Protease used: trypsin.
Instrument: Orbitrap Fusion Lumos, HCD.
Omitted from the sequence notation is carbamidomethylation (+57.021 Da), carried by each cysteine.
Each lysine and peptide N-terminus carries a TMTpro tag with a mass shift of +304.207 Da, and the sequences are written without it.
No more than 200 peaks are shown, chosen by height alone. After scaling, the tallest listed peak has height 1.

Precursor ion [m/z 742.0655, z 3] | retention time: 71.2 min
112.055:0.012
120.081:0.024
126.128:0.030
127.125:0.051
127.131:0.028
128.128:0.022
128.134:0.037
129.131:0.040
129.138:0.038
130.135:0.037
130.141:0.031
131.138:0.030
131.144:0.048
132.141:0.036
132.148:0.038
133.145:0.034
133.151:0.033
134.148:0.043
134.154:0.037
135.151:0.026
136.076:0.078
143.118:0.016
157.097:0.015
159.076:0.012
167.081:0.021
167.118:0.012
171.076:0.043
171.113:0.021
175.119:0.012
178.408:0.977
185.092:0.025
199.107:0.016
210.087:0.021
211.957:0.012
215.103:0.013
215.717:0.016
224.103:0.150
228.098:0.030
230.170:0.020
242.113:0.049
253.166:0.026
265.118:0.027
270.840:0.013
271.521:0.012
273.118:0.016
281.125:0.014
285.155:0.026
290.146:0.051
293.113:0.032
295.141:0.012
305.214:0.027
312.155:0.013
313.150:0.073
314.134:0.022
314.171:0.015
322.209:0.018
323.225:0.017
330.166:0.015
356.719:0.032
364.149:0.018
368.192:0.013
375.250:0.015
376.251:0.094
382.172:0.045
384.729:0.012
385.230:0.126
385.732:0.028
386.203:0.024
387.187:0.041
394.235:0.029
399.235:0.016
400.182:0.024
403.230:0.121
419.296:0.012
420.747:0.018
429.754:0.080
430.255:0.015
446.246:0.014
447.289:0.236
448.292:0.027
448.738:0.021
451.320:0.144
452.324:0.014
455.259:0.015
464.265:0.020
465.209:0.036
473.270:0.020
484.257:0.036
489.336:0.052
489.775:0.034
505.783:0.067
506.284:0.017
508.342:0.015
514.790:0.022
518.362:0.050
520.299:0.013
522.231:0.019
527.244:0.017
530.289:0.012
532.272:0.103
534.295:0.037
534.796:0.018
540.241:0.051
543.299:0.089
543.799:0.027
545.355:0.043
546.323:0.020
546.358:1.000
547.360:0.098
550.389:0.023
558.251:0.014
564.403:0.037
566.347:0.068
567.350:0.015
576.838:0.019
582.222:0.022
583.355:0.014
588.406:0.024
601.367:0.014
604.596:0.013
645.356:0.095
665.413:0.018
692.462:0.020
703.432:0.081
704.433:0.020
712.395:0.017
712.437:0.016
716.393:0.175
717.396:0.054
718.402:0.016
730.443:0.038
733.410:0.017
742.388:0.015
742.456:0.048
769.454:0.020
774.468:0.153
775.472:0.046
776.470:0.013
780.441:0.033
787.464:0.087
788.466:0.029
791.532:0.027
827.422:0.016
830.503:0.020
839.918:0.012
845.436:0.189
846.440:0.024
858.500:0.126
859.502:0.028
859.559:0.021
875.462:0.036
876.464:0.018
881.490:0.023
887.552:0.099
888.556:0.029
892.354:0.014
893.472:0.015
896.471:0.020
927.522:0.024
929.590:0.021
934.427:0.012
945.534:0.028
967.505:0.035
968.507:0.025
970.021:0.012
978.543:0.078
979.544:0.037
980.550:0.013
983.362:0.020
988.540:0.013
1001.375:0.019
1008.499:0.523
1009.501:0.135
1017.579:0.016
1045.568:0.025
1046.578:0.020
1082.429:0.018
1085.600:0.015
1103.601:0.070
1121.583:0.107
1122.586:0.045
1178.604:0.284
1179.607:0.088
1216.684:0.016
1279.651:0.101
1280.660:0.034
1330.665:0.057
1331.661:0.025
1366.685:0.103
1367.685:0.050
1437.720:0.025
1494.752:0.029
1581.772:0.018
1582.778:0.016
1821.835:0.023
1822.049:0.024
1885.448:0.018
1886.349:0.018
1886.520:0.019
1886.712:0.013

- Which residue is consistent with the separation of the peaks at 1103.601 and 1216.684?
  For a gap of 113.083, the match is leucine or isoleucine (L/I), with residue mass 113.084.

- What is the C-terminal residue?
  Aspartate [D].

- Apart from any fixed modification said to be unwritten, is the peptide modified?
  No, there is none to report.

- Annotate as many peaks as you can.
  reporter ion = 126.13 | reporter ion = 127.13 | reporter ion = 127.13 | reporter ion = 128.13 | reporter ion = 128.13 | reporter ion = 129.13 | reporter ion = 129.14 | reporter ion = 130.14 | reporter ion = 130.14 | reporter ion = 131.14 | reporter ion = 131.14 | reporter ion = 132.14 | reporter ion = 132.15 | reporter ion = 133.15 | reporter ion = 133.15 | reporter ion = 134.15 | reporter ion = 134.15 | reporter ion = 135.15 | imm Y = 136.08 | int AV-CO = 143.12 | int PS-CO = 157.10 | int AS = 159.08 | int PS-H2O = 167.08 | int AV = 171.11 | int PS = 185.09 | int PSG-H2O = 224.10 | int PSG = 242.11 | int YE-CO = 265.12 | y2-NH3+ = 273.12 | y2+ = 290.15 | int YE = 293.11 | tag ion = 305.21 | int PSGA = 313.15 | int EAL = 314.17 | int YEA = 364.15 | b1+ = 376.25 | y3-NH3+ = 386.20 | int ELR = 399.24 | int PSGAS = 400.18 | y3+ = 403.23 | a2+ = 419.30 | b2+ = 447.29 | b2+ M+1 = 448.29 | a3+ = 518.36 | y4+ = 532.27 | b3+ = 546.36 | b3+ M+1 = 547.36 | y5+ = 645.36 | b5-H2O+ = 712.44 | y6+ = 716.39 | y6+ M+1 = 717.40 | y6+ M+2 = 718.40 | b5+ = 730.44 | b6-H2O+ = 769.45 | b6+ = 787.46 | b6+ M+1 = 788.47 | y7-H2O+ = 827.42 | a7+ = 830.50 | y16++ = 839.92 | y7+ = 845.44 | y7+ M+1 = 846.44 | b7+ = 858.50 | b7+ M+1 = 859.50 | b8-H2O+ = 927.52 | b8+ = 945.53 | y8+ = 1008.50 | y8+ M+1 = 1009.50 | b10-H2O+ = 1085.60 | b10+ = 1103.60 | y9+ = 1121.58 | y9+ M+1 = 1122.59 | y10+ = 1178.60 | y10+ M+1 = 1179.61 | b11+ = 1216.68 | y11+ = 1279.65 | y11+ M+1 = 1280.66 | y12+ = 1366.69 | y12+ M+1 = 1367.69 | y13+ = 1437.72 | y14+ = 1494.75 | y15+ = 1581.77 | y15+ M+1 = 1582.78

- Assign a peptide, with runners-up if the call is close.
  AAVPSGASTGIYEALELRD
Conf.: near certain, 99%
Could also be: n/a